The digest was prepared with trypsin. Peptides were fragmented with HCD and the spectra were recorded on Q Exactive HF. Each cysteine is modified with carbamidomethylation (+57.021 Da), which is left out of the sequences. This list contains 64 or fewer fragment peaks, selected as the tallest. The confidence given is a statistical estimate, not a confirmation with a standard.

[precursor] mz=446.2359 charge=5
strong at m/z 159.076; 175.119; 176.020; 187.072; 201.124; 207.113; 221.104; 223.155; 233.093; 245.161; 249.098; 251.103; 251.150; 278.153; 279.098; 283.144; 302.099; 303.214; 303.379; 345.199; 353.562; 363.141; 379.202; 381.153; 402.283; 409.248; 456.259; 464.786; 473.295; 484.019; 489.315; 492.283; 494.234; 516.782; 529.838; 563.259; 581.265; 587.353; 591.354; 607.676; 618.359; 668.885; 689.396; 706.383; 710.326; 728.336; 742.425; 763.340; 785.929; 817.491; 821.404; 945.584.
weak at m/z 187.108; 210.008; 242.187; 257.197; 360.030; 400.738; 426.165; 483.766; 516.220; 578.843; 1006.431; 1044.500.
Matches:
1. YDQHLSFYDLKKAESVKR 99%
PTMs: none; Elemental formula: C101H155N27O30; Calculated mass: 2226.1433 Da; Error: -0.1 ppm; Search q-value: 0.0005; Neutral mass: 2226.143 Da; Order not fixed by the main ion series: Y1-D2, H4-L5
Marked peaks:
689.396,y6+
817.491,y7+
473.295,y8++
409.248,y7++
175.119,y1+
668.885,y11++
587.353,y10++
489.315,y4+
381.153,int(DQH)
353.562,y9+++
529.838,y9++
303.214,y2+
618.359,y5+
494.234,int(DQHL)
279.098,b2+
251.150,int(HL)
785.929,y13++
245.161,y4++
251.103,a2+
402.283,y3+
201.124,int(LS)
223.155,int(HL-CO)
945.584,y8+
742.425,y12++
607.676,y15+++
464.786,y8-NH3++
345.199,y6++
400.738,y7-NH3++
242.187,int(LK)
257.197,int(KK)
426.165,int(FYD)
187.108,int(SV)
578.843,y10-NH3++